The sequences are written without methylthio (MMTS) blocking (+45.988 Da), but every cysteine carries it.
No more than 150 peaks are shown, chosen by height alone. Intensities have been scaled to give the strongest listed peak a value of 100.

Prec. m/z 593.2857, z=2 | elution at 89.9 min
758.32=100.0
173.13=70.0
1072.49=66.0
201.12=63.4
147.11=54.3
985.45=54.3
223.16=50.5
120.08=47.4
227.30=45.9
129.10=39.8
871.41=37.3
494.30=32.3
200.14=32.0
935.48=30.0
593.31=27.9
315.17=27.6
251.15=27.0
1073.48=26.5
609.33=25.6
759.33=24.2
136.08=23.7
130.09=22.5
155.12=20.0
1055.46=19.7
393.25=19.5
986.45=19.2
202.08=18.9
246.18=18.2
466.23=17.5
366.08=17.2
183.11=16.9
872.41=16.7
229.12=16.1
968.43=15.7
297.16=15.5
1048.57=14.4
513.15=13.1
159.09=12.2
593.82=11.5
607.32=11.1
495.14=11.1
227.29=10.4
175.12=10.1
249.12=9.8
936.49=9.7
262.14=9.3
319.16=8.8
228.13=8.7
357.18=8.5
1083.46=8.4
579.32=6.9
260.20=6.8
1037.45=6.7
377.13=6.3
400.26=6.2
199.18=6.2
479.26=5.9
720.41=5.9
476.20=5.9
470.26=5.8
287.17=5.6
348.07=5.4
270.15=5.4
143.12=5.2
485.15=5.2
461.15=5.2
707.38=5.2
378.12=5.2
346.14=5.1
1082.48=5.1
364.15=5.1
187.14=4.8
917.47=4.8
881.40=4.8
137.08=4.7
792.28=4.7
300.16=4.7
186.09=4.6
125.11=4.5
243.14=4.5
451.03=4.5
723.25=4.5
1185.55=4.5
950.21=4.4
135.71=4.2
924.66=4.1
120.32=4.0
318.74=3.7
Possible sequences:
1. LSNLCDTFVK 0.99
Molecular formula: C51H84N12O16S2
Cleavages seen: 9 of 9
Observed mass: 1184.557 Da
Interpreted peaks:
  758.32 y6
  173.13 a2
  1072.49 y9
  201.12 b2
  147.11 y1
  985.45 y8
  120.08 imm. F
  129.10 y1-H2O
  871.41 y7
  494.30 y4
  200.14 NL-CO internal
  315.17 b3
  1073.48 y9 M+1
  609.33 y5
  759.33 y6 M+1
  130.09 y1-NH3
  1055.46 y9-NH3
  393.25 y3
  986.45 y8 M+1
  202.08 SN internal
  246.18 y2
  366.08 CDT internal
  183.11 b2-H2O
  872.41 y7 M+1
  968.43 y8-NH3
  297.16 b3-H2O
  513.15 CDTF internal
  249.12 TF internal
  228.13 NL internal
  377.13 NLC internal
  287.17 a3
  348.07 CDT-H2O internal
  378.12 LCD internal
  346.14 DTF-H2O internal
  364.15 DTF internal

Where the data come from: The biological material was derived from Arabidopsis thaliana. Conditions of this sample: strain: Col-0; material: seedlings, 7-day-old; extract: streptavidin pull-down of biotinylated proteins, on-bead trypsin digest. For digestion, trypsin was used. Run on Orbitrap Exploris 480, fragmented with HCD.